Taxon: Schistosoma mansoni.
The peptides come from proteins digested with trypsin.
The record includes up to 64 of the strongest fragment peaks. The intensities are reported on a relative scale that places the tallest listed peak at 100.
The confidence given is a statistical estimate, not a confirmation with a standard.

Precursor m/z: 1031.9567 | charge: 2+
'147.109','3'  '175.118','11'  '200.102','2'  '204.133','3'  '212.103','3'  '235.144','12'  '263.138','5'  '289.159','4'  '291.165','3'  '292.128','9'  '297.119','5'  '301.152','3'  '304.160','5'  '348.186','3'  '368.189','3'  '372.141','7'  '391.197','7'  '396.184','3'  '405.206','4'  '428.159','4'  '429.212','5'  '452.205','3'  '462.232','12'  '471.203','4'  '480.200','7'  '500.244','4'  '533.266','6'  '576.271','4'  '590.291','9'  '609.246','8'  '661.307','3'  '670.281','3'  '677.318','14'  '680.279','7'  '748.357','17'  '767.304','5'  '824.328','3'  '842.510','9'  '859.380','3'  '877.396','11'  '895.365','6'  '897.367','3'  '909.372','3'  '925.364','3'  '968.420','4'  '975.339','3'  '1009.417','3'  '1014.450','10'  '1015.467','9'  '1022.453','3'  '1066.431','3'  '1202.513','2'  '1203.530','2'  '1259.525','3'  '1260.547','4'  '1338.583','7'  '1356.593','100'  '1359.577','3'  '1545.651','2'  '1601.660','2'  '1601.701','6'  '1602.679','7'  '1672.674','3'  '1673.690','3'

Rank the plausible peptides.
VYQAGGMPGGMHEASGAGGGSGK [confident]

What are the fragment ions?
1356.593	y16
748.357	y10
677.318	y9
462.232	b4
235.144	a2
877.396	y11
1014.450	y12
292.128	internal YQ
590.291	y8
609.246	internal PGGMHE
480.200	internal PGGMH
391.197	b3
1338.583	y16-H2O
1601.701	b17
533.266	y7
263.138	b2
576.271	b6
405.206	y5
204.133	y2
670.281	y16-NH3²⁺
212.103	internal PGG
1259.525	y15
348.186	y4
859.380	y11-H2O
291.165	y3
200.102	internal QA
1202.513	y14
1601.660	y19

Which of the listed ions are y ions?
y2, y3, y4, y5, y7, y8, y9, y10, y11, y12, y14, y15, y16 and y19.